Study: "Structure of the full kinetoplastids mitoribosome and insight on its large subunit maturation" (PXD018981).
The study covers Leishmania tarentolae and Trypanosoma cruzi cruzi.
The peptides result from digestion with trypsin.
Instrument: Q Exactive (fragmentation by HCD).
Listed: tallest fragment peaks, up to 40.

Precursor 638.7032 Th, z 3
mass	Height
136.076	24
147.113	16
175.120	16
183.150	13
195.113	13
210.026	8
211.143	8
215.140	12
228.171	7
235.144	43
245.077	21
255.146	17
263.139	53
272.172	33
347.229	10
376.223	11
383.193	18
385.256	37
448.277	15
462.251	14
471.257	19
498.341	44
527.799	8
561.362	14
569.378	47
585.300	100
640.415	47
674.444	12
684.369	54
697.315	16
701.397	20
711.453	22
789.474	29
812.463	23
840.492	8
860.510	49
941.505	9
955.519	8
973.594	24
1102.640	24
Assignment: ARLEDVKEIADILTSLK
Confidence in the match: high, 99%
Alternative assignments: none in contention
Modified residues: none
Chemical formula: C84H148N22O28
Calculated mass: 1913.0833 Da
Protein's organism: Leishmania tarentolae
Neutral mass: 1913.088 Da
Stretches of unproven order: A1-D5, S15-L16
Identified fragments: y(1) (147.113); internal LT (215.140); internal VK (228.171); internal ED (245.077); y(3) (347.229); y(4) (448.277); b(8)-H2O^2+ (462.251); b(8)^2+ (471.257); b(9)^2+ (527.799); y(5) (561.362); b(5) (585.300); y(6) (674.444); b(6) (684.369); y(7) (789.474); b(7) (812.463); y(8) (860.510); b(8) (941.505); y(9) (973.594); y(10) (1102.640)
Apparently also in the isolation window: YVLPLGDGAADEAAALLPR (3+), giving y(1) (175.120); b(2) (263.139); y(2) (272.172); b(3) (376.223); y(3) (385.256); y(4) (498.341); y(5) (569.378); y(6) (640.415); y(7) (711.453); y(8) (840.492); y(9) (955.519)